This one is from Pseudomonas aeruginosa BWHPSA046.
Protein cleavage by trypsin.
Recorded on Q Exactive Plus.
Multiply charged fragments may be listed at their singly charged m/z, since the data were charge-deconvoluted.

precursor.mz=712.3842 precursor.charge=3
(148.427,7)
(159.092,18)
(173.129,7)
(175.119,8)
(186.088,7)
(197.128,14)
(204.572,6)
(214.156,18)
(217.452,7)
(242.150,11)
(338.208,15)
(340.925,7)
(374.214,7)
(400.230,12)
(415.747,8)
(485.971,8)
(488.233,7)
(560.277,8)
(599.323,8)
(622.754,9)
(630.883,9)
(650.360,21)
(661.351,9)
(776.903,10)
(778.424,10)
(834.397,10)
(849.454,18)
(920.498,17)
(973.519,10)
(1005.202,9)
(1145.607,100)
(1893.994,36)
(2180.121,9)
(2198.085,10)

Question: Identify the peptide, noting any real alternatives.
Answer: QLLLDVGHNPQAAQYLAQR
Probability correct: 99%

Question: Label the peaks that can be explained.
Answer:
1145.607  y10
1893.994  y17
650.360  y5
849.454  y7
214.156  a2
920.498  y8
338.208  b3-NH3
242.150  b2
778.424  y6
776.903  y14++
973.519  b9-NH3
175.119  y1
599.323  b11-H2O++
374.214  y3